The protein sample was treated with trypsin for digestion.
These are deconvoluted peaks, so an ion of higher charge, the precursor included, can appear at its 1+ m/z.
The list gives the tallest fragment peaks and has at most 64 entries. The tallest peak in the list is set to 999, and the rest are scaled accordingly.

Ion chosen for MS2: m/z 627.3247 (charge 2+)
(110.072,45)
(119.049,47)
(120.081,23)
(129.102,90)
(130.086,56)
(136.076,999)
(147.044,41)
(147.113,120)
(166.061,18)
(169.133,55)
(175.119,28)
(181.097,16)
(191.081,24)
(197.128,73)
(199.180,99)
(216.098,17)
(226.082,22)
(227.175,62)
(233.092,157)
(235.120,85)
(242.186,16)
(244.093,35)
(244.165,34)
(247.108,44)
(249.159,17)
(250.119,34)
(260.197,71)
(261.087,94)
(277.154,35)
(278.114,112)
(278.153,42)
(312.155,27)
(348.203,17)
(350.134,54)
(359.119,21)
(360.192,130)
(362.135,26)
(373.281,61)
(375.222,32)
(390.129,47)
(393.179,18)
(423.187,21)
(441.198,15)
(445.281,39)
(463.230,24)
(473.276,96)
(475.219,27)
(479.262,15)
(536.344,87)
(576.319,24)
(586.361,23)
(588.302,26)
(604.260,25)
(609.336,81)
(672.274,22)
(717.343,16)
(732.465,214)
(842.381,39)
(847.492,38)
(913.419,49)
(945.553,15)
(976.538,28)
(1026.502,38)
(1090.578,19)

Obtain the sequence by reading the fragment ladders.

Precursor neutral mass is 1252.635 Da (m/z 627.3247, charge state 2+).

In the y series, reading runs from the C-terminus and begins at water plus a proton (19.018):
y1 147.113: +128.095 = K
y2 260.197: +113.084 = L/I
y3 373.281: +113.084 = L/I
y4 536.344: +163.063 = Y
y6 732.465: +196.121 = a gap that may be P + V (this step gives no order)
y7 847.492: +115.027 = D
y8 976.538: +129.046 = E
y9 1090.578: +114.040 = N
Between the last y ion and the whole peptide (MH+): 163.06 = Y

These singly charged ions give only part of the sequence: YNED<gap 196.121>YLLK. I and L are not distinguished.

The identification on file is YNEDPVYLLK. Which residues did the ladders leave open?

196.121 = PV (calculated 196.121)
Peptide mass: 1252.634 Da (calculated).

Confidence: near certain, 99%
Peak identities: y1-H2O 129.102; y1-NH3 130.086; immonium Y 136.076; y1 147.113; int PV-CO 169.133; int PV 197.128; int LL-CO 199.180; int NE-CO 216.098; int NE-H2O 226.082; int LL 227.175; y2-H2O 242.186; int NE 244.093; int YL-CO 249.159; a2 250.119; y2 260.197; b2-NH3 261.087; int YL 277.154; b2 278.114; int DPV 312.155; int NED 359.119; int PVY 360.192; y3 373.281; b3-NH3 390.129; int EDPV 441.198; int PVYL 473.276; int DPVY 475.219; y4 536.344; int PVYLL 586.361; y6 732.465; y7 847.492; y8 976.538; y9 1090.578